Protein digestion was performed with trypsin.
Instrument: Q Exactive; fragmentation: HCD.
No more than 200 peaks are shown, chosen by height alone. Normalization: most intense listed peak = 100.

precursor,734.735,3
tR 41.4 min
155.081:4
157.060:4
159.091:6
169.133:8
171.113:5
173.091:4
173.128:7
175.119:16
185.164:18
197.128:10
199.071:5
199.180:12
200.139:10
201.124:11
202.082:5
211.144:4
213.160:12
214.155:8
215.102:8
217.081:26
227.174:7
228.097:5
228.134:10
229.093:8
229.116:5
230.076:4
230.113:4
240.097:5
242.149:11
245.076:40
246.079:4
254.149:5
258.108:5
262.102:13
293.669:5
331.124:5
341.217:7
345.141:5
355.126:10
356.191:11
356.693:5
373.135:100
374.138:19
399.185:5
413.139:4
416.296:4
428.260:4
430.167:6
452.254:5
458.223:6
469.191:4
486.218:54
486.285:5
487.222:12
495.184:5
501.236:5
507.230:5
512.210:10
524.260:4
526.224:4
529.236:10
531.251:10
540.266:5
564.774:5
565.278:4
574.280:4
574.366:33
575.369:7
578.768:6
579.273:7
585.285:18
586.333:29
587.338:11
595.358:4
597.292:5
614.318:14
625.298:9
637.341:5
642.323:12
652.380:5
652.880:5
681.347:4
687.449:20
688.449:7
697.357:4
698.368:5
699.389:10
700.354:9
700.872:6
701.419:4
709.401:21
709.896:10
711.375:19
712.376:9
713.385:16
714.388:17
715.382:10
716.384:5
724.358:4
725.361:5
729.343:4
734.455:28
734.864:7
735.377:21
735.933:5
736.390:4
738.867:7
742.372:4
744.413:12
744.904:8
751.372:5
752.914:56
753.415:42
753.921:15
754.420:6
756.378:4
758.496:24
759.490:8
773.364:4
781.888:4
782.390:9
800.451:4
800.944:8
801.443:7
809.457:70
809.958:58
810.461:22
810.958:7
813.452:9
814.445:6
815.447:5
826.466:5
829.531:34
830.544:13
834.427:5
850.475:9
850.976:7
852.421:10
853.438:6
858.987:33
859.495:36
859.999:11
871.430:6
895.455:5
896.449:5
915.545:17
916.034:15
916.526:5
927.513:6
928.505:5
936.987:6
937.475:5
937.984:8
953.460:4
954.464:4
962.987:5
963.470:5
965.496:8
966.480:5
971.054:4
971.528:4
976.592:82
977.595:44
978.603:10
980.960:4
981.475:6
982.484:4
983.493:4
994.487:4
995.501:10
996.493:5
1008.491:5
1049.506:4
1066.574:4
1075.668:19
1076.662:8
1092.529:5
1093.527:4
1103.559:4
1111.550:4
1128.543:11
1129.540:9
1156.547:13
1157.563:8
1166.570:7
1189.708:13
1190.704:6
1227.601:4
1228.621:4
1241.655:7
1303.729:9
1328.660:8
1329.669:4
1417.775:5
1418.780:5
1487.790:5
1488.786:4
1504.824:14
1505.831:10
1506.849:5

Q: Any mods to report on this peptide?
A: Modifications to report: none.

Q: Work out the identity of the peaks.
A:
internal LG: 171.113
internal IS-28: 173.128
internal LV-28: 185.164
y3-17^2: 200.139
internal IS: 201.124
internal SN: 202.082
internal LV: 213.160
internal QL-28: 214.155
a2: 217.081
internal NN: 229.093
internal EQ-28: 230.113
internal EQ-18: 240.097
internal QL: 242.149
b2: 245.076
b2+i: 246.079
internal EQ: 258.108
internal QLV: 341.217
a3: 345.141
b3-18: 355.126
b3: 373.135
b3+i: 374.138
y3: 416.296
internal GTLR: 428.260
internal SNNN: 430.167
a4: 458.223
b4-17: 469.191
b4: 486.218
b4+i: 487.222
y5: 574.366
y5+i: 575.369
b5: 585.285
y11^2: 595.358
y12^2: 652.380
y12^2+i: 652.880
b6-17: 681.347
y6: 687.449
y6+i: 688.449
b6: 698.368
y13-17^2: 700.872
y13^2: 709.401
y13^2+i: 709.896
y14-17^2: 744.413
y14^2: 752.914
y14^2+i: 753.415
y14^2+2i: 753.921
y14^2+3i: 754.420
y7: 758.496
y15-18^2: 800.451
y15-17^2: 800.944
y15-17^2+i: 801.443
y15^2: 809.457
y15^2+i: 809.958
y15^2+2i: 810.461
y15^2+3i: 810.958
y8: 829.531
y16-17^2: 850.475
y16-17^2+i: 850.976
y16^2: 858.987
y16^2+i: 859.495
y16^2+2i: 859.999
y17^2: 915.545
y18-17^2: 971.054
y9: 976.592
y9+i: 977.595
y9+2i: 978.603
y10: 1075.668
y10+i: 1076.662
y11: 1189.708
y11+i: 1190.704
y12: 1303.729
y13: 1417.775
y13+i: 1418.780
y14-17: 1487.790
y14-17+i: 1488.786
y14: 1504.824
y14+i: 1505.831

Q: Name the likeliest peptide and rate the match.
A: DEQLVISNNNVFAALGTLRK
Conf.: almost certain, 99%

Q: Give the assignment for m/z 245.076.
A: That peak, m/z 245.076, is b2: the first 2 residues (DE), charge 1+.

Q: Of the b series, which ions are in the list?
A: b2, b3, b4, b5 and b6.

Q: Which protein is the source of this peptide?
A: Eukaryotic translation initiation factor 3 subunit J-A-like (LOC104231997, A0A1U7X149, Nicotiana sylvestris), residues 9 to 28 (other genes whose proteins hold it: 1).

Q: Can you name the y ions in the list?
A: y3, y5, y6, y7, y8, y9, y10, y11, y12, y13, y14, y15, y16 and y17.